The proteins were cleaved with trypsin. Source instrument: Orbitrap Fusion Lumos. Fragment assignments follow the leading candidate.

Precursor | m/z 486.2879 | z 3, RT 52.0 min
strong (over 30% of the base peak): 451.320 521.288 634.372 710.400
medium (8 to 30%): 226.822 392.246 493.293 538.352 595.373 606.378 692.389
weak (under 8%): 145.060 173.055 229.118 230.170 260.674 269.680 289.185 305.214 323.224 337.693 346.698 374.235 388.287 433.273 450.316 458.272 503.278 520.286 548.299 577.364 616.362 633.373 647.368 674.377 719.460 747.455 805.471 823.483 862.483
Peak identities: y(1) +K[TMTpro] (451.320), y(2) +S (538.352), y(2) 2+ (269.680), y(3) +G (595.373), y(4) +D (710.400), y(5) +I (823.483), b(1) +[TMTpro]-S (392.246), b(2) +E (521.288), b(3) +I (634.372), b(4) +I (747.455), b(5) +D (862.483), y(2)-H2O 2+ (260.674), y(3)-H2O (577.364), y(3)-H2O 2+ (289.185), y(4)-H2O (692.389), y(4)-H2O 2+ (346.698), y(5)-H2O (805.471), b(2)-H2O (503.278), b(3)-H2O (616.362), a(2) (493.293), a(3) (606.378), a(4) (719.460), int. GS (145.060), int. DG (173.055), int. ID (229.118), cleaved tag (305.214)
Best candidate: [TMTpro]-SEIIDGSK[TMTpro] (prob. 99%)
PTMs: a TMTpro tag on the N-terminus and a TMTpro tag on K8
Calculated mass: 1455.8430 Da
Precursor mass error: -0.8 ppm
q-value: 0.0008
Observed mass: 1455.842 Da
Order taken from the database: none